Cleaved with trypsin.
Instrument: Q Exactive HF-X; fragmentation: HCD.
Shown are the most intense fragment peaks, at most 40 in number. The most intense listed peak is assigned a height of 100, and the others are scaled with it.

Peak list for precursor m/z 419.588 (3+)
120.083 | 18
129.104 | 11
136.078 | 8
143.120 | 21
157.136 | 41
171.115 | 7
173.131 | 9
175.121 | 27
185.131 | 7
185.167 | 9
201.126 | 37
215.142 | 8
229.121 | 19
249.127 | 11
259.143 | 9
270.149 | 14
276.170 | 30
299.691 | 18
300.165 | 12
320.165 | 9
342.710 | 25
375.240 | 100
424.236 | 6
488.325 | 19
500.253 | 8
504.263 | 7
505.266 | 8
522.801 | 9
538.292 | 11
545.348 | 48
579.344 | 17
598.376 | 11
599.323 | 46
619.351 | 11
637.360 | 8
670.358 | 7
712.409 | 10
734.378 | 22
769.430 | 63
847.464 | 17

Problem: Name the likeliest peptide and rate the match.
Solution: VLRDDLGIVTR [very strong, 99%]

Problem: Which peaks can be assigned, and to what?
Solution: 143.120 [internal LG-CO], 171.115 [internal LG], 173.131 [internal VT-CO], 175.121 [y1], 185.167 [a2], 201.126 [internal VT], 229.121 [internal DL], 259.143 [y2-NH3], 276.170 [y2], 300.165 [b5++], 375.240 [y3], 488.325 [y4], 500.253 [internal LRDD], 522.801 [y9++], 545.348 [y5], 579.344 [y10++], 599.323 [b5], 712.409 [b6], 769.430 [b7]

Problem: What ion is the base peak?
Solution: The ion y3 accounts for m/z 375.240: the last 3 residues (VTR), charge 1+.

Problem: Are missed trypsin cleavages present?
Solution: 1, located after R3.